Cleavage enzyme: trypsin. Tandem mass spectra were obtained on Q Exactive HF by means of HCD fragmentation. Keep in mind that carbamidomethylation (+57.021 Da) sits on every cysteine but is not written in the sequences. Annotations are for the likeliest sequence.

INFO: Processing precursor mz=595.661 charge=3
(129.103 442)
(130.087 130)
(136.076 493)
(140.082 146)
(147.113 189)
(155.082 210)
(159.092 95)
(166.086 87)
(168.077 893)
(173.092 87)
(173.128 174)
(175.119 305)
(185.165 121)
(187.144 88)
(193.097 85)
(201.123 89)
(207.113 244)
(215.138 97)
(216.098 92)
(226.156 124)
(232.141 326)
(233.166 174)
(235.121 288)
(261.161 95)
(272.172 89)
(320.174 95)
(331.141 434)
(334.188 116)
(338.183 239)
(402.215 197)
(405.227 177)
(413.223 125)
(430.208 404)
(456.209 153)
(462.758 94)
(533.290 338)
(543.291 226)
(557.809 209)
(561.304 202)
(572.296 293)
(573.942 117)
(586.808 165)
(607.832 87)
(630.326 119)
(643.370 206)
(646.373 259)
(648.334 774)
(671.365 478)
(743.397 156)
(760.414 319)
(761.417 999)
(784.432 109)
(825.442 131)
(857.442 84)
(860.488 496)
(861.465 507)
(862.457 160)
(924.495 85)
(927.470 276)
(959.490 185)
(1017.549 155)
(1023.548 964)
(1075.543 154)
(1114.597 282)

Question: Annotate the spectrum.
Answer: y1 = 175.119; y3 = 405.227; y4 = 533.290; y5 = 646.373; y6 = 760.414; y7 = 861.465; y9 = 1017.549; y10 = 1114.597; y10(2+) = 557.809; b2 = 201.123; b3 = 338.183; b5 = 572.296; b6 = 671.365; b8 = 825.442; b8(2+) = 413.223; b9 = 924.495; b9(2+) = 462.758; y6-NH3 = 743.397; b3-H2O = 320.174; b11-H2O(2+) = 561.304; a2 = 173.128; a6 = 643.370; PHV internal = 334.188

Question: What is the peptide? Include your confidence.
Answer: SLHPHVPGVTNLQVMR
Confidence: 0.99

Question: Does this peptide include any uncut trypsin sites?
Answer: None.

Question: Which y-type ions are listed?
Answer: y1, y3, y4, y5, y6, y7, y9 and y10.

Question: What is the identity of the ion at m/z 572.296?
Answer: mz=572.296; ion=b5; description=the first 5 residues (SLHPH), charge 1+

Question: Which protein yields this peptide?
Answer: Plectin (PLEC, Q15149), residues 35 to 50.